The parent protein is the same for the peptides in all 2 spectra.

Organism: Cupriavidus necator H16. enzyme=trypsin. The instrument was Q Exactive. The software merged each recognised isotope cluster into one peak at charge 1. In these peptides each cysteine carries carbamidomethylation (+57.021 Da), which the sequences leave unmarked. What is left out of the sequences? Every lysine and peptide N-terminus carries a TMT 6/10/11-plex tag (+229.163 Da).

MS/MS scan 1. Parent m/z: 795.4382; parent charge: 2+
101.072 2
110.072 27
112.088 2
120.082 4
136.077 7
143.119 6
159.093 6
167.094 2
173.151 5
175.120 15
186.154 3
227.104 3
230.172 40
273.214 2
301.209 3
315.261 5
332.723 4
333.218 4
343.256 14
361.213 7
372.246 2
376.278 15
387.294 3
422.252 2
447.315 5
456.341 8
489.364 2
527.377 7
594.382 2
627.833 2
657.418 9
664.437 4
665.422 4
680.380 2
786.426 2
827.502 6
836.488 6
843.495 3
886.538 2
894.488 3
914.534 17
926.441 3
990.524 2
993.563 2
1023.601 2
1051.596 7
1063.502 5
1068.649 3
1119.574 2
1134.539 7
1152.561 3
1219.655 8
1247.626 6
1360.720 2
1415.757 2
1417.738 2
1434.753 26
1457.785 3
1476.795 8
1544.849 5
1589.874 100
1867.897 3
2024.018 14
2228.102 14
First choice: LIAHYIAGMTDR
Match confidence: high, 99%
Peaks accounted for: 1589.874 -> precursor; 230.172 -> whole tag; 110.072 -> imm H; 175.120 -> y1; 343.256 -> b1; 456.341 -> b2; 136.077 -> imm Y; 527.377 -> b3; 1134.539 -> y10; 827.502 -> b5; 1247.626 -> y11; 315.261 -> a1; 1063.502 -> y9; 664.437 -> b4; 1068.649 -> b8; 926.441 -> y8; 1415.757 -> b11; 112.088 -> imm R-NH3

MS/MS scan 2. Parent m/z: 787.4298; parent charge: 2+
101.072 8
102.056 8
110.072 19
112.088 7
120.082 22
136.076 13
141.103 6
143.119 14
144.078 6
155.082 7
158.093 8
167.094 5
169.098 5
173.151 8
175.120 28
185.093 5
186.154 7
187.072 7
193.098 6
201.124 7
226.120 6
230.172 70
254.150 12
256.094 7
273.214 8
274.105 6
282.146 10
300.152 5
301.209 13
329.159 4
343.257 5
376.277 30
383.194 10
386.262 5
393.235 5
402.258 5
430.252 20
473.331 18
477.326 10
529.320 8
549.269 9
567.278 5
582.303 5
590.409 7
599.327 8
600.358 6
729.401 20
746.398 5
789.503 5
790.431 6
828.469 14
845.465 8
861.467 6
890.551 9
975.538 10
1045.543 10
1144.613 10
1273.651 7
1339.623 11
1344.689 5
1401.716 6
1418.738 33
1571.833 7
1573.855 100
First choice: AEVAEVFPGVNGR
Match confidence: high, 99%
Peaks accounted for: 1573.855 -> precursor; 230.172 -> whole tag; 175.120 -> y1; 120.082 -> imm F; 430.252 -> b2; 729.401 -> b5; 828.469 -> b6; 301.209 -> b1; 254.150 -> internal-PGV; 975.538 -> b7; 1144.613 -> y11; 1045.543 -> y10; 158.093 -> y1-NH3; 529.320 -> b3; 273.214 -> a1; 599.327 -> y6; 845.465 -> y8; 102.056 -> imm E; 112.088 -> imm R-NH3; 1273.651 -> y12; 600.358 -> b4; 746.398 -> y7; 582.303 -> y6-NH3; 402.258 -> a2; 329.159 -> y3-NH3

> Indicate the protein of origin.
Deoxyguanosinetriphosphate triphosphohydrolase-like protein (dgt, Q0K670).

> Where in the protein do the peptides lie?
AEVAEVFPGVNGR (228-240), LIAHYIAGMTDR (351-362).

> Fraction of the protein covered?
The peptides include 25 of the 378 residues of the protein (7%).